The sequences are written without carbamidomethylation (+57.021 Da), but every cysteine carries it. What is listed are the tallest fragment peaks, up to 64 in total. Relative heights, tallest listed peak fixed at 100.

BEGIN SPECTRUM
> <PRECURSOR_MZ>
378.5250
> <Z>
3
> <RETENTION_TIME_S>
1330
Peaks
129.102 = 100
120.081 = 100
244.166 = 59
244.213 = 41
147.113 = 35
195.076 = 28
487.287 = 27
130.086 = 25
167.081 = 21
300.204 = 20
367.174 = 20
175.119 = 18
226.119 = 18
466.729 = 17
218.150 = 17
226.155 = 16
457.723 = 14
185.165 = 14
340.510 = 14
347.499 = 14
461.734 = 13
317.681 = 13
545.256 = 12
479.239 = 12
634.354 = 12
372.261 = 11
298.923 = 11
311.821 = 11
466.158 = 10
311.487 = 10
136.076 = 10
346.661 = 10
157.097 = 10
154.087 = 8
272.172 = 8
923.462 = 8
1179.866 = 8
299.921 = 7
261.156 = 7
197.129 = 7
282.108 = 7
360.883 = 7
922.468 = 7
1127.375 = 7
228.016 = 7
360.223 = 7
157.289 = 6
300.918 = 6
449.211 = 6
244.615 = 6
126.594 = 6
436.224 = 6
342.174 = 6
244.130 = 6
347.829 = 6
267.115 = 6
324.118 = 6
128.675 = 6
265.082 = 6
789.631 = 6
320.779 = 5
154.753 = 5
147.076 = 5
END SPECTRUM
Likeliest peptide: NPSSNFDKPK, 99%
Modifications: none | Molecular formula: C49H76N14O17 | Calculated monoisotopic mass: 1132.5513 Da | Explained intensity: 49% | Organism: Entamoeba histolytica | Measured neutral mass: 1132.553 Da | Order not shown by the fragments: S3-N5
Interpreted peaks:
129.10 y1-H2O
120.08 F immonium
244.17 y2
147.11 y1
195.08 b2-NH3
487.29 y4
130.09 y1-NH3
226.16 y2-H2O
340.51 y9 3+
461.73 y8 2+
317.68 y5 2+
634.35 y5
372.26 y3
282.11 b3-NH3
922.47 y8

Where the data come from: Sample source (organism): Entamoeba histolytica HM-1:IMSS. The sample: strain: HM-1:IMSS; material: trophozoites; genotype: empty vector (pEhEx-HA mock); treatment: DSP crosslinking; medium: BIS medium; extract: anti-HA co-immunoprecipitation eluate. The protein sample was treated with trypsin for digestion. Data acquired on Orbitrap Fusion Lumos.